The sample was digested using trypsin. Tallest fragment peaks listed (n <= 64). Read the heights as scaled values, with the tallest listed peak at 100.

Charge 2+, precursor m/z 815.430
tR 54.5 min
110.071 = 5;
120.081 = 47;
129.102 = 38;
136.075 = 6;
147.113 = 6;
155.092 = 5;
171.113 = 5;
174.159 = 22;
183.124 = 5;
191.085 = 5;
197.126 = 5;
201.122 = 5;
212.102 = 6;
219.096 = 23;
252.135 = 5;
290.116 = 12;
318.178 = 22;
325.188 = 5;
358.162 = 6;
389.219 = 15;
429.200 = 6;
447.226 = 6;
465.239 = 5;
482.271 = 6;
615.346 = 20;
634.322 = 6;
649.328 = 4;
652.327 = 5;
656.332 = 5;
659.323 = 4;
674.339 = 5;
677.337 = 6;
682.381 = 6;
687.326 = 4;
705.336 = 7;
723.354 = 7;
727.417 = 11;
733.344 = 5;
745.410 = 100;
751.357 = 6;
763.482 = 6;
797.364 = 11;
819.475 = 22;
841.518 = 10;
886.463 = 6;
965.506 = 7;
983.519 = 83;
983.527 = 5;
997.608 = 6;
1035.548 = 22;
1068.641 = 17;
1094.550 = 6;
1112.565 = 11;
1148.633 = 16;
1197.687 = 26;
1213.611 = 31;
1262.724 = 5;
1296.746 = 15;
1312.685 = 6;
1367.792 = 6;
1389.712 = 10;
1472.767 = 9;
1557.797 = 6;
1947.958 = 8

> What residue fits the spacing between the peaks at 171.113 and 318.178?
Gap 147.065: phenylalanine (F), residue mass 147.068.

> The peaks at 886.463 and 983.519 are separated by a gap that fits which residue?
Taking the difference yields 97.056, in agreement with proline (P), residue mass 97.053.

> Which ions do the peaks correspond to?
120.081: imm(F)
129.102: y1-18
136.075: imm(Y)
147.113: y1
171.113: b2
318.178: b3
465.239: y4-17
482.271: y4
682.381: y6
886.463: y8
965.506: y9-18
983.519: y9
1094.550: y10-18
1112.565: y10
1213.611: y11
1312.685: y12

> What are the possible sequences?
- LGFVTEPGFSLATYK, probability 99%

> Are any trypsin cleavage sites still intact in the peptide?
Zero missed sites.

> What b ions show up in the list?
b2 and b3.